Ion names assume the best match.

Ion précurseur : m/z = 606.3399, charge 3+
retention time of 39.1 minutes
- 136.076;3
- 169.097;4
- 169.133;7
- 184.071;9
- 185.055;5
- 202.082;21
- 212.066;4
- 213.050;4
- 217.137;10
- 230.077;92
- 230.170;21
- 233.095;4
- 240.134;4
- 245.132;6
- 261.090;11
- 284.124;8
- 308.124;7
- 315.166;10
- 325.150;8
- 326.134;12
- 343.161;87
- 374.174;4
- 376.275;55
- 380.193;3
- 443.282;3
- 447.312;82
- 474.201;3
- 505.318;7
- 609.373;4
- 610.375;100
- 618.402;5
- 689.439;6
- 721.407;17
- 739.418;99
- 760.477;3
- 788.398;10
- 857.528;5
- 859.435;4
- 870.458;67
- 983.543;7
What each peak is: 376.275: y1, 505.318: y2, 618.402: y3, 689.439: y4, 760.477: y5, 857.528: y6, 443.282: b3, 788.398: b6, 859.435: b7, 230.170: whole tag
Top candidate: (tmt)-AAATEDATPAALEK(tmt)
Posterior probability: 0.90
Competing matches: none in contention
Theoretical neutral mass: 1815.9984 Da | Precursor mass error: -0.3 ppm | Matched intensity: 15% | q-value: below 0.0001 | Protein match: Hepatic sodium/bile acid cotransporter (Slc10a1, O08705) | Species: Mus musculus | Neutral mass: 1815.998 Da

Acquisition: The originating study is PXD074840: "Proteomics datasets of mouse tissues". Organism(s): Mus musculus. Recorded for this sample: strain: C57BL/6N; sex: male and female mixed in TMT set. Proteolysis: trypsin. Mass spectrometer: Orbitrap Exploris 240. Fragmentation method: HCD.